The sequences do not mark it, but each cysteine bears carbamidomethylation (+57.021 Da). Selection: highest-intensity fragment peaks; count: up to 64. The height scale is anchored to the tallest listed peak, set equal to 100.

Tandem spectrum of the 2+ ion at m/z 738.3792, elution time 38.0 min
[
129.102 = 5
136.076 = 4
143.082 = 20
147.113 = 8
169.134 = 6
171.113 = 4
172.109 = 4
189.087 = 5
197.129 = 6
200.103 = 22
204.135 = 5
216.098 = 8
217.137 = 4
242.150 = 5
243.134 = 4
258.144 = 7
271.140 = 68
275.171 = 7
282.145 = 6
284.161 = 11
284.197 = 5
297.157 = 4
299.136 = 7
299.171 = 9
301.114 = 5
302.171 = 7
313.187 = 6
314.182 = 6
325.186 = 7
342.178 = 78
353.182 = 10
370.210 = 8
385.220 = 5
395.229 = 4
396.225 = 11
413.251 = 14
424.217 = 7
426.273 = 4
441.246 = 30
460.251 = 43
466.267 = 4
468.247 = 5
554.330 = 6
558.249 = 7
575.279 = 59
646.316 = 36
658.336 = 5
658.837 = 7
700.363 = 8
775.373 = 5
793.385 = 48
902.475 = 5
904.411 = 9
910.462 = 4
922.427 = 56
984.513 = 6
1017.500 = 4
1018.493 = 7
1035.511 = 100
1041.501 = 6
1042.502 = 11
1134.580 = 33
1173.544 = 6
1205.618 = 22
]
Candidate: AAQAVLEFAN(+0.98)GQQK, 99%
Mods: deamidation on N10 | Formula: C64H102N18O22 | Calculated monoisotopic mass: 1474.7416 Da | Intensity explained: 81% | Backbone bonds with an ion: 11 of 13 | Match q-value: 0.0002 | Species: Synechocystis sp. | Order taken from the database: G11-Q12
Ion assignments: 129.10 [y1-H2O]; 143.08 [b2]; 147.11 [y1]; 171.11 [internal AV]; 172.11 [internal AQ-CO]; 200.10 [internal AQ]; 243.13 [internal LE]; 258.14 [y2-NH3]; 271.14 [b3]; 275.17 [y2]; 284.20 [internal AVL]; 299.17 [internal QAV]; 301.11 [internal N(+0.98)GQ]; 314.18 [a4]; 342.18 [b4]; 370.21 [internal AQAV]; 385.22 [y3-H2O]; 413.25 [a5]; 424.22 [b5-NH3]; 441.25 [b5]; 460.25 [y4]; 554.33 [b6]; 558.25 [y5-NH3]; 575.28 [y5]; 646.32 [y6]; 658.34 [y12-H2O++]; 658.84 [y12-H2O++ M+1]; 793.39 [y7]; 904.41 [y8-H2O]; 922.43 [y8]; 1017.50 [y9-H2O]; 1018.49 [y9-NH3]; 1035.51 [y9]; 1134.58 [y10]; 1205.62 [y11]

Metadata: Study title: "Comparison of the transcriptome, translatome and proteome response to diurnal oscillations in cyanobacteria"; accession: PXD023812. The sample originates from Synechocystis sp. PCC 6803 substr. GT-I. The proteins had been digested by trypsin. Spectra from Q Exactive HF, fragmentation method HCD.